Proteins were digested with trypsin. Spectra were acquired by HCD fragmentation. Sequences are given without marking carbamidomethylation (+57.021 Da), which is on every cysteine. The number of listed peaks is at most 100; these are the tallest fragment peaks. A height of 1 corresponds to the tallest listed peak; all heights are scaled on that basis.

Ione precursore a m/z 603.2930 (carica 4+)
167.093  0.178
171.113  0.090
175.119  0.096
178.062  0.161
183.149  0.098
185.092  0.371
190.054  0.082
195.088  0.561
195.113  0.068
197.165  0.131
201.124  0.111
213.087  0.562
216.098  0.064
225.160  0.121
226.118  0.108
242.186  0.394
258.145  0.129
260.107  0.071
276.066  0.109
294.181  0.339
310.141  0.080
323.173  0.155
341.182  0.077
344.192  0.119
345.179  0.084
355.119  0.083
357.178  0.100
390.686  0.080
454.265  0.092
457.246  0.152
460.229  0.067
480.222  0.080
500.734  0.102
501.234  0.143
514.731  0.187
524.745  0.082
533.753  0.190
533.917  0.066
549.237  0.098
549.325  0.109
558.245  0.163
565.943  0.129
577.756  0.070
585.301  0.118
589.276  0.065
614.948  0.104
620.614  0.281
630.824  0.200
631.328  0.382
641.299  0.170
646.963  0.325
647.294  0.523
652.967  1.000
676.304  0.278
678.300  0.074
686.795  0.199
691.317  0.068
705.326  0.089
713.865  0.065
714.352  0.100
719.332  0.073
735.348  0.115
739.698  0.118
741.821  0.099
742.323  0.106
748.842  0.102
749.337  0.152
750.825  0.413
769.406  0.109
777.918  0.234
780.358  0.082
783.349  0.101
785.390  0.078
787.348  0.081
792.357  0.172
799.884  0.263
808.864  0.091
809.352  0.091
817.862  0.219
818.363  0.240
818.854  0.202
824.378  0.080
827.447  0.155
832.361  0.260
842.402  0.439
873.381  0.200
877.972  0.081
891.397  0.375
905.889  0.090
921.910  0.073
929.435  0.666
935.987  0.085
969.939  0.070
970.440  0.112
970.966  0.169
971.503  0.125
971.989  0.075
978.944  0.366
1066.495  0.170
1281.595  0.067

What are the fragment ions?
294.181 y2+
457.246 y3+
585.301 y4+
714.352 y5+
785.390 y6+
842.402 y7+
929.435 y8+
1066.495 y9+
533.753 y9++
1281.595 y11+
641.299 y11++
749.337 y13++
817.862 y14++
620.614 y16+++
978.944 y17++
652.967 y17+++
691.317 y18+++
242.186 b2+
454.265 b4+
524.745 y9-H2O++
589.276 y10-NH3++
808.864 y14-H2O++
809.352 y14-NH3++
873.381 y15-NH3++
921.910 y16-NH3++
969.939 y17-H2O++
970.440 y17-NH3++
225.160 b2-NH3+
216.098 SGA internal
310.141 PDP internal
323.173 PPQ internal
341.182 KPD internal
460.229 PPQH internal
676.304 PPQHTD internal
818.363 y14++ isotope

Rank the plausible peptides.
LKPDPPQHTDSQHSGAEQYFK
Conf.: confident, 99%

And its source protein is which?
Myotubularin-related protein 10 (Mtmr10, Q7TPM9), residues 608 to 628.

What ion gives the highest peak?
m/z 652.967 represents y17+++, namely the last 17 residues (PPQHTDSQHSGAEQYFK), charge 3+.